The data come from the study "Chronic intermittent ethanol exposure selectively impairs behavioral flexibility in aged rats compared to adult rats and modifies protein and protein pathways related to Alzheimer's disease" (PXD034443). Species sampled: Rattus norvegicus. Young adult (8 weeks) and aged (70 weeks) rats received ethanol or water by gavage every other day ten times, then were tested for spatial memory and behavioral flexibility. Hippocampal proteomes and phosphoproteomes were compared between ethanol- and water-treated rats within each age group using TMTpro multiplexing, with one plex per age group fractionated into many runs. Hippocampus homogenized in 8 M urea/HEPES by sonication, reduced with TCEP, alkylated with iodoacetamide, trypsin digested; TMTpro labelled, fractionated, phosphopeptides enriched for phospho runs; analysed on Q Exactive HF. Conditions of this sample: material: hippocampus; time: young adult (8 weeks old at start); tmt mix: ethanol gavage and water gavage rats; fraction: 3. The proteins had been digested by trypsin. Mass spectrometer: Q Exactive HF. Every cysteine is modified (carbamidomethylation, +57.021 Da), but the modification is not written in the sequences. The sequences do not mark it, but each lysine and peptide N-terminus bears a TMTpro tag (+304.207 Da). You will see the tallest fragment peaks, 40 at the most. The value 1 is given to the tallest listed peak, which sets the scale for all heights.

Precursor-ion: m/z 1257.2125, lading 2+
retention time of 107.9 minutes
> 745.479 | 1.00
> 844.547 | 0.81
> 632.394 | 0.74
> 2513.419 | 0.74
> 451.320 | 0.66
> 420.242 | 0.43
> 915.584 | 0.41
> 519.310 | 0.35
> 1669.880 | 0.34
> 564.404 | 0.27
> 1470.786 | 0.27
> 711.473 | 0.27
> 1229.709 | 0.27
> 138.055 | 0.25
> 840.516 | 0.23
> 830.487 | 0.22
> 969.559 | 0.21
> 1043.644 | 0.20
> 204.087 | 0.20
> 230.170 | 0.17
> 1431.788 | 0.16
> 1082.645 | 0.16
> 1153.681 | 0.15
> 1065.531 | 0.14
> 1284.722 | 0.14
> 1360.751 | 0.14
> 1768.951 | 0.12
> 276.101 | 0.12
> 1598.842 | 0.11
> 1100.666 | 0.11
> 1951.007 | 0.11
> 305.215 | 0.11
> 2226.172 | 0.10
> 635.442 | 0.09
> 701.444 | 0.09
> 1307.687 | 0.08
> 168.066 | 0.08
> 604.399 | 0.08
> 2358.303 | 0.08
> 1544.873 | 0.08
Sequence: DVLLVAQGEMALEEFLK
Probability correct: 0.99
Formula: C102[13C]14H191N21[15N]4O33S
Mass error: -0.1 ppm
Explained intensity: 83%
Bonds covered: 16 of 16
Observed mass: 2512.410 Da
Residues the ladder does not order: none
Labelled peaks:
y1 451.320
y2 564.404
y3 711.473
y4 840.516
y5 969.559
y6 1082.645
y7 1153.681
y8 1284.722
y10 1470.786
y11 1598.842
y12 1669.880
y13 1768.951
b1 420.242
b2 519.310
b3 632.394
b4 745.479
b5 844.547
b6 915.584
b7 1043.644
b8 1100.666
b9 1229.709
b10 1360.751
b11 1431.788
b12 1544.873
a3 604.399
precursor 2513.419
tag ion 305.215